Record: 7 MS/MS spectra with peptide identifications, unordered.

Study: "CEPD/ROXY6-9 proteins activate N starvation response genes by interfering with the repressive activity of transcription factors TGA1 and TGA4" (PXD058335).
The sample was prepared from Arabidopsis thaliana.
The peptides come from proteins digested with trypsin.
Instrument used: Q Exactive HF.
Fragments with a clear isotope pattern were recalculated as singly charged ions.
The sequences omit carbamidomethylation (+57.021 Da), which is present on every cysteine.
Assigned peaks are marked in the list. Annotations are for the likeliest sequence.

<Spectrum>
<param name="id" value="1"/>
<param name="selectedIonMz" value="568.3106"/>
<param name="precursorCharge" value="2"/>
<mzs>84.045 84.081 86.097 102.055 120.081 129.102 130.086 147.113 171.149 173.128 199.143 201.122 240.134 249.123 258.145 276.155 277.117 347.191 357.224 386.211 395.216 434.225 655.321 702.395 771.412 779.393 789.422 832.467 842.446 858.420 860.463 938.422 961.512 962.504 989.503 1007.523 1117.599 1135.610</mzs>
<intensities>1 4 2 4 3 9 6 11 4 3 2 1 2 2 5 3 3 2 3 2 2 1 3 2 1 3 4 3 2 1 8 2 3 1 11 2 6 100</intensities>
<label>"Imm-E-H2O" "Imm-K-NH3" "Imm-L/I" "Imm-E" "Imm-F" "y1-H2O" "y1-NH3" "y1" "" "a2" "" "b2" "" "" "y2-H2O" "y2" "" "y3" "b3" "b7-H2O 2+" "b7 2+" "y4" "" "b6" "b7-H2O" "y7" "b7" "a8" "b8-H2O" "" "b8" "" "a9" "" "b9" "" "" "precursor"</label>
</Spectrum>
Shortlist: {"SIRPTFSAEK": "99%"}
Modified residues: none
Elemental formula: C50H82N14O16
Residues whose order the peaks leave open: S1-I2, P4-F6

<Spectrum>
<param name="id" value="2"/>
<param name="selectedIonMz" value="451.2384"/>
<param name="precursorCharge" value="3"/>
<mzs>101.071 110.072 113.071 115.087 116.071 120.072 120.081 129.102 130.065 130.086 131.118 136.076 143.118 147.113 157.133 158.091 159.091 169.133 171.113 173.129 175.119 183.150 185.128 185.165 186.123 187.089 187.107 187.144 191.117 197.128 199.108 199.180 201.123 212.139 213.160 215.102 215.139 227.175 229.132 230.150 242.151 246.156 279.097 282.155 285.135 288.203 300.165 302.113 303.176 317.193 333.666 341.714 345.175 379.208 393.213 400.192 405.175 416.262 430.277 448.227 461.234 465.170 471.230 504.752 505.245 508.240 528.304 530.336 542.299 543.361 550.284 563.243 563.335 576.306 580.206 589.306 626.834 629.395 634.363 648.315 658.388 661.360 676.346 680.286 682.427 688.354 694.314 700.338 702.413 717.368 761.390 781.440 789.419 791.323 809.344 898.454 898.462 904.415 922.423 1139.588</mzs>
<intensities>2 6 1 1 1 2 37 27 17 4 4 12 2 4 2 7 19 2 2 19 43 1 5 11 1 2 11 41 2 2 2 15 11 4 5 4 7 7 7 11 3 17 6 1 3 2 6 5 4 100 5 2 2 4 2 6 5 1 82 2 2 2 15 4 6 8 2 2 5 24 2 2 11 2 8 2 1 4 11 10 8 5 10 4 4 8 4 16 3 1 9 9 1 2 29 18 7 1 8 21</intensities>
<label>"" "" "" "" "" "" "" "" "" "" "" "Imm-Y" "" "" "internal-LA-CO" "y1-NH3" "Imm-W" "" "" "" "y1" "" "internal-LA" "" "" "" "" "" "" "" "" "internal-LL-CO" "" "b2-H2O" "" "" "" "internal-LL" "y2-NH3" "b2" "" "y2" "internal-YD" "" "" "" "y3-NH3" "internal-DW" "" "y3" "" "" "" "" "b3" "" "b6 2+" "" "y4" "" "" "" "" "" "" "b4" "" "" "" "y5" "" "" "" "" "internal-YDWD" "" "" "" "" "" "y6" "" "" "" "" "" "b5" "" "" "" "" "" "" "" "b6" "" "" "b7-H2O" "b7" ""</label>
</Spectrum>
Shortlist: {"TKYDWDLLAAR": "98%"}
Modified residues: none
Elemental formula: C62H94N16O18
Residues whose order the peaks leave open: T1-K2

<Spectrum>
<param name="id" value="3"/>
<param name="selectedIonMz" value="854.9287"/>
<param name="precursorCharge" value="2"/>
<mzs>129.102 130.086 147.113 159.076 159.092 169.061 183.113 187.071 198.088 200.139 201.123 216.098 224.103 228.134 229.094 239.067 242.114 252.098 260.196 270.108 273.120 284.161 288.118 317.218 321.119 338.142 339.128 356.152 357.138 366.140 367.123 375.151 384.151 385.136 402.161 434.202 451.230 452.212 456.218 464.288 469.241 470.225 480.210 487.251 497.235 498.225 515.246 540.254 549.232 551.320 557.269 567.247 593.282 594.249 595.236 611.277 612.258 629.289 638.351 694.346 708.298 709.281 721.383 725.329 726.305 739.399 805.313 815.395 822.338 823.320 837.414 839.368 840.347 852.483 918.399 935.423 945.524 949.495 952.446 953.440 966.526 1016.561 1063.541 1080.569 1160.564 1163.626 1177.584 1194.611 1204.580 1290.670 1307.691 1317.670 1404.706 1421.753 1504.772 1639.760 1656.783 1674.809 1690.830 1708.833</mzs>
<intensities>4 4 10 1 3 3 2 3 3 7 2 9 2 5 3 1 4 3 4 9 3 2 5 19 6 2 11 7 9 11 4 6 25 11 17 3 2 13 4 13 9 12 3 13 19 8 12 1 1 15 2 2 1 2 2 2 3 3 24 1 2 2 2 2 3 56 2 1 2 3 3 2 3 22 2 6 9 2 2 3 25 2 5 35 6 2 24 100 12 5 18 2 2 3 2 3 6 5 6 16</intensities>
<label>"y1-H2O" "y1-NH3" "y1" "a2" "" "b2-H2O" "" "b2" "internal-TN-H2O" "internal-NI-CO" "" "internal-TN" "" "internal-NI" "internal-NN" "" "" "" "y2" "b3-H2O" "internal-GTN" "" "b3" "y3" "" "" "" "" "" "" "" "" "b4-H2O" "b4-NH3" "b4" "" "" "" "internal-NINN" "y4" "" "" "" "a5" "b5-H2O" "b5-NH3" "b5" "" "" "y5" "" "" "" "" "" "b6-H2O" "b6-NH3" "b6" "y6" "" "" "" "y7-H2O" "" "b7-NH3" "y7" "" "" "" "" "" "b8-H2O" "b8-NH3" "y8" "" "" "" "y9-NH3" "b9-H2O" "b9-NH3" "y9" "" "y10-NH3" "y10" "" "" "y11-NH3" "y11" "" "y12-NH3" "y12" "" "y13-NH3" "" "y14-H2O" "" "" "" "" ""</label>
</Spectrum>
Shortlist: {"EGTNINNNITSSFGLK": "99%"}
Modified residues: none
Elemental formula: C72H117N21O27
Residues whose order the peaks leave open: E1-G2

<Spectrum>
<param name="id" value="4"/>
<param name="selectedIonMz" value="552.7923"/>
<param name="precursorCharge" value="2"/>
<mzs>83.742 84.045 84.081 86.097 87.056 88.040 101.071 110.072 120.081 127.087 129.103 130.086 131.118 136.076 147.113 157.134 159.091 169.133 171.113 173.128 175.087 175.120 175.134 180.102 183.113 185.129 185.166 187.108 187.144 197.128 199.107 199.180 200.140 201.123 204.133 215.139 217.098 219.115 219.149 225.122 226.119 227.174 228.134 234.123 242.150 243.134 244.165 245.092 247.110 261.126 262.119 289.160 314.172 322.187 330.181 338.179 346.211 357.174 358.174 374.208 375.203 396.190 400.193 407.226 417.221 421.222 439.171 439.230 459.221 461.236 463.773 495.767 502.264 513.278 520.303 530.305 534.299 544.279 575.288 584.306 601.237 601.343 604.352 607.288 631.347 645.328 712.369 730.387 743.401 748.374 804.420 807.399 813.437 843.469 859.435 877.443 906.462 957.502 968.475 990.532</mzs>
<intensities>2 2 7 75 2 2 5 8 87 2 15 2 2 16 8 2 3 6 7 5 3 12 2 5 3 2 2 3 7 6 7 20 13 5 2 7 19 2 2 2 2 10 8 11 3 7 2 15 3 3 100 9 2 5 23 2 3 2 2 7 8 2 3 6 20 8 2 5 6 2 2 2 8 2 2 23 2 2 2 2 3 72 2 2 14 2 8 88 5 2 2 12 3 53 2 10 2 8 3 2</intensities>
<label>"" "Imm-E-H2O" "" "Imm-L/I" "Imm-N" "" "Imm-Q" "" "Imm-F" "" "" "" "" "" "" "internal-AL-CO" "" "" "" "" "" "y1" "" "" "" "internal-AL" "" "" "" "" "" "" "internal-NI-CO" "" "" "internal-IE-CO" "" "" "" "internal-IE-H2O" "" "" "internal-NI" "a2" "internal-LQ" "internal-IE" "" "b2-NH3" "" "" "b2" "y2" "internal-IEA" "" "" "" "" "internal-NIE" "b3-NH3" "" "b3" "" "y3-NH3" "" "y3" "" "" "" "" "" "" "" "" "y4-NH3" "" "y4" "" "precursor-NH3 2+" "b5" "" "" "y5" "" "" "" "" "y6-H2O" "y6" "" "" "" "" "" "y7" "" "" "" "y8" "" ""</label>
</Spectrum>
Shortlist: {"FNIEALQNR": "99%"}
Modified residues: none
Elemental formula: C48H77N15O15
Residues whose order the peaks leave open: none

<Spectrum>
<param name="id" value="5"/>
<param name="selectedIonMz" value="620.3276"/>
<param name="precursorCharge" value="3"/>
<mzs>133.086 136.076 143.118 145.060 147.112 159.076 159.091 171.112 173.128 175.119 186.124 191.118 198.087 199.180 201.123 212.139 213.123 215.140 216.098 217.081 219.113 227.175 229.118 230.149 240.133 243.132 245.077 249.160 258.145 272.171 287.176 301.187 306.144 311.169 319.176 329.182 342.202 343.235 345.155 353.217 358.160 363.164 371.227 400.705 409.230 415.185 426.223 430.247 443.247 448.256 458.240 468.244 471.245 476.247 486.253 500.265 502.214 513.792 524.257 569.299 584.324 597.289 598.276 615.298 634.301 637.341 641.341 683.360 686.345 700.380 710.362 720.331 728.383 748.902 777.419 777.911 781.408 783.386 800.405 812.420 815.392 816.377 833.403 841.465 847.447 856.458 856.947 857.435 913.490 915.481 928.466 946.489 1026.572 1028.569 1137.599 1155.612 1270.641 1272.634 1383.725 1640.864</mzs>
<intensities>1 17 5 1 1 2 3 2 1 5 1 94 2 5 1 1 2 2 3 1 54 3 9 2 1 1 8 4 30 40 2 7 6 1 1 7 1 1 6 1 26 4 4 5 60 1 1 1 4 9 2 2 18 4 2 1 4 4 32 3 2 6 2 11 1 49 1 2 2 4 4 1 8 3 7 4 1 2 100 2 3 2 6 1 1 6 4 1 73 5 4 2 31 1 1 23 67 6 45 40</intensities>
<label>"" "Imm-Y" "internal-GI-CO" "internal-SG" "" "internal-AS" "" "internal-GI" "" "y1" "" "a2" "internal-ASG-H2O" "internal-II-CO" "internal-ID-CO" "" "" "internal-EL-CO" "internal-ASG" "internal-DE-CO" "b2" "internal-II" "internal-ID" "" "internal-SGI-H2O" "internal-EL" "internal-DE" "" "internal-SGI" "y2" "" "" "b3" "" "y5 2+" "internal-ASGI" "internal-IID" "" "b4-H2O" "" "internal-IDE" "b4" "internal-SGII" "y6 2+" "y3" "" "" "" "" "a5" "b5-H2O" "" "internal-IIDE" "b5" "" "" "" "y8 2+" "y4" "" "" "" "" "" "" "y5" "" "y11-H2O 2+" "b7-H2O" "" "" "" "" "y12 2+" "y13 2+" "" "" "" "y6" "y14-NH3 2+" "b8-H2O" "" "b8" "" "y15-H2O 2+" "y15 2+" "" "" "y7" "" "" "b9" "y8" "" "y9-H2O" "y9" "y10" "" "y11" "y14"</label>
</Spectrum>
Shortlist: {"FASGIIDELLYLDHPR": "99%"}
Modified residues: none
Elemental formula: C86H131N21O25
Residues whose order the peaks leave open: none

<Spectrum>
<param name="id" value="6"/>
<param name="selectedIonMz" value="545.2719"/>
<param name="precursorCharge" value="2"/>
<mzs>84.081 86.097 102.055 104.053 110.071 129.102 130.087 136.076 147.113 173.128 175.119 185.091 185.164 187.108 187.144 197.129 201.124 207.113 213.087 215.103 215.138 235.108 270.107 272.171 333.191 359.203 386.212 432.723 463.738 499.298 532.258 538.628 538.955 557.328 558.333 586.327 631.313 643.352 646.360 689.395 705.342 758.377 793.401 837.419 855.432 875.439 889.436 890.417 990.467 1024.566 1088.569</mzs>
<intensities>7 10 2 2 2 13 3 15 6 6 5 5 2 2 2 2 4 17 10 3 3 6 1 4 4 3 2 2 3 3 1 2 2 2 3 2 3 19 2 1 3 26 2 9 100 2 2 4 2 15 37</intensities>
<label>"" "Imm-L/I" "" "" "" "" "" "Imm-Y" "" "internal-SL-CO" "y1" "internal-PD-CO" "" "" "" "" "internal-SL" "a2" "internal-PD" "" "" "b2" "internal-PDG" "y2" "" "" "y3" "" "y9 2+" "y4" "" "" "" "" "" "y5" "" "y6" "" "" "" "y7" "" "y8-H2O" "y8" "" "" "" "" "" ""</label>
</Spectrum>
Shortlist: {"YAPDGSLNPR": "99%"}
Modified residues: none
Elemental formula: C47H72N14O16
Residues whose order the peaks leave open: none

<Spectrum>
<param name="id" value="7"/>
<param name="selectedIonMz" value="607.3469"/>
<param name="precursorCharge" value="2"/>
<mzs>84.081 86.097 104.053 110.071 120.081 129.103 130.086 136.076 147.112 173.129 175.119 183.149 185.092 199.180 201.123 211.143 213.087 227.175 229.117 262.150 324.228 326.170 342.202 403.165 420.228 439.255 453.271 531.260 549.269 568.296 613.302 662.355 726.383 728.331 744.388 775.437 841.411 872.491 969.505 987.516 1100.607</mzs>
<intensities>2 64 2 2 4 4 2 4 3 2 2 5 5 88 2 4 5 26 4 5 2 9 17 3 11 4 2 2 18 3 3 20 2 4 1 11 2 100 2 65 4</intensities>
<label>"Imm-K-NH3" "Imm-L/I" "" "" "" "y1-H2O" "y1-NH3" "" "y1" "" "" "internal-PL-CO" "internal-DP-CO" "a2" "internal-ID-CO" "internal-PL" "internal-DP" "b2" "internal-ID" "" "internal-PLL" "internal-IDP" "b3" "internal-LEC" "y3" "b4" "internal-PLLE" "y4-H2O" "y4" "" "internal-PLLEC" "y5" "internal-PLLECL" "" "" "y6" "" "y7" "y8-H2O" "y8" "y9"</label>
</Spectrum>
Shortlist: {"LIDPLLECLK": "99%"}
Modified residues: only the fixed ones
Elemental formula: C55H96N12O16S
Residues whose order the peaks leave open: C8-L9